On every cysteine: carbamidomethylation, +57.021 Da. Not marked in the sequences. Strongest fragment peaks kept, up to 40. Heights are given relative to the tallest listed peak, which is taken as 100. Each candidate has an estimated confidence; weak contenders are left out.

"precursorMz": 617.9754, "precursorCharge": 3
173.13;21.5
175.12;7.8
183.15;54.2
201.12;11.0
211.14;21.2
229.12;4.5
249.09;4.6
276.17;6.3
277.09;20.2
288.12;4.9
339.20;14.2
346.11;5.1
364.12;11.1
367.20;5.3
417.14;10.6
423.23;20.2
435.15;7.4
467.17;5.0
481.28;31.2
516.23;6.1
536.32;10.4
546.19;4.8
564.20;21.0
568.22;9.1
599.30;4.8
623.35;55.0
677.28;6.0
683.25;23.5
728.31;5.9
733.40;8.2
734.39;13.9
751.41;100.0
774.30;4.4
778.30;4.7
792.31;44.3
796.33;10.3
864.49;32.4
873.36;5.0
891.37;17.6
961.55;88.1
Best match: M[+15.9949]ESAELDVPIQSIFTR - very high, 99%
Modified residues: oxidation on M1
Calculated mass: 1850.9084 Da
Precursor error: -2.2 ppm
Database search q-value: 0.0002
Protein match: Thrombospondin-1 (Thbs1, P35441)
Location: 174-189
Protein's organism: Mus musculus
Measured neutral mass: 1850.904 Da
Order not shown by the fragments: M1-E2
Peak annotations:
173.13;21.5 <?>
175.12;7.8 <y1>
183.15;54.2 <int(PI-CO)>
201.12;11.0 <?>
211.14;21.2 <int(PI)>
229.12;4.5 <int(LD)>
249.09;4.6 <a2>
276.17;6.3 <y2>
277.09;20.2 <b2>
288.12;4.9 <int(ESA)>
339.20;14.2 <int(PIQ)>
346.11;5.1 <b3-H2O>
364.12;11.1 <b3>
367.20;5.3 <y6-H2O++>
417.14;10.6 <b4-H2O>
423.23;20.2 <y3>
435.15;7.4 <b4>
467.17;5.0 <?>
481.28;31.2 <y8++>
516.23;6.1 <?>
536.32;10.4 <y4>
546.19;4.8 <?>
564.20;21.0 <b5>
568.22;9.1 <?>
599.30;4.8 <?>
623.35;55.0 <y5>
677.28;6.0 <b6>
683.25;23.5 <?>
728.31;5.9 <b7-CH4SO>
733.40;8.2 <y6-H2O>
734.39;13.9 <?>
751.41;100.0 <y6>
774.30;4.4 <?>
778.30;4.7 <?>
792.31;44.3 <b7>
796.33;10.3 <?>
864.49;32.4 <y7>
873.36;5.0 <b8-H2O>
891.37;17.6 <b8>
961.55;88.1 <y8>
Further peaks fit a co-eluting peptide: TVMDDFAQFLDTCCK (3+), giving b2 at 201.12; y3 at 467.17; y4 at 568.22; y5 at 683.25; y6 at 796.33

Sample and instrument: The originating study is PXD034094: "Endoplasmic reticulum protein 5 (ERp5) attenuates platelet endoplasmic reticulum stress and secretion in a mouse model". The specimen is from Mus musculus. Conditions of this sample: genotype: wild type; material: platelet releasate; treatment: thrombin 0.5 U/ml; time: 5 min; sex: male. The proteins underwent trypsin digestion. Fragmentation by HCD; spectra measured on Q Exactive HF.